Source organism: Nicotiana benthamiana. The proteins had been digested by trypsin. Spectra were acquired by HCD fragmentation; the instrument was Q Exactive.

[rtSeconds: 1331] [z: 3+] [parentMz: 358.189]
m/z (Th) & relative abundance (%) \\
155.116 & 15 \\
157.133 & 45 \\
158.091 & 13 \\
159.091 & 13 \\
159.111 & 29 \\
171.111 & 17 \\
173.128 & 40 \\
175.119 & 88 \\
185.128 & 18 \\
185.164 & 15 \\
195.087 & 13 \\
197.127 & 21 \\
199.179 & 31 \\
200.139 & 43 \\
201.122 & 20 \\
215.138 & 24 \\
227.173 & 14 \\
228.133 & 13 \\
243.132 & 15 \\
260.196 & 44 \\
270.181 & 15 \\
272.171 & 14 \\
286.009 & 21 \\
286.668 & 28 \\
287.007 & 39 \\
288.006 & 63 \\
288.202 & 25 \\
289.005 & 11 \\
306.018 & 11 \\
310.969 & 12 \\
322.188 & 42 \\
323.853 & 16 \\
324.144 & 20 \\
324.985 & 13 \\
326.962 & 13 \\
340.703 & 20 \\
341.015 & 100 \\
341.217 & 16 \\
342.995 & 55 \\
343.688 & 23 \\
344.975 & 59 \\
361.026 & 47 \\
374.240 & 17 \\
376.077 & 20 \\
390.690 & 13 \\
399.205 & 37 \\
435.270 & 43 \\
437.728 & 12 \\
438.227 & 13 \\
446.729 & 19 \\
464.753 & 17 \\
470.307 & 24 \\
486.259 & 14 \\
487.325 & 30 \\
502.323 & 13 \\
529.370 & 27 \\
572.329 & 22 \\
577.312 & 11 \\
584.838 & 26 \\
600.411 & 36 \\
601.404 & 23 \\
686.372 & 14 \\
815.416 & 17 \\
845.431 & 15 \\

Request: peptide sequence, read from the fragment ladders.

The precursor is at m/z 358.189, its charge is 3+, and its neutral mass is 1071.545 Da.

y ions, from the C-terminus, starting at water plus a proton (19.018):
y1 175.119: +156.101 = R
y2 322.188: +147.069 = F
y3 435.270: +113.082 = L/I
y4 572.329: +137.059 = H
y5 686.372: +114.043 = N
y6 815.416: +129.044 = E
Delta mass, final y ion to intact peptide (MH+): 257.14 = a gap consistent with E + K, or R + T

Combined: (257.14 Da)ENHLFR. These steps give only the mass of each gap. Read L as L or I.

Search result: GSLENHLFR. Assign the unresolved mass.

The gap of 257.14 is GSL, calculated 257.138.
Its calculated mass is 1071.546 Da, and the precursor gives 1071.545.

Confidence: almost certain
Annotation: 175.12 -> y1; 435.27 -> y3; 322.19 -> y2; 399.21 -> y6-H2O²⁺; 286.67 -> y4²⁺; 343.69 -> y5²⁺; 572.33 -> y4; 815.42 -> y6; 464.75 -> y7²⁺; 686.37 -> y5; 158.09 -> y1-NH3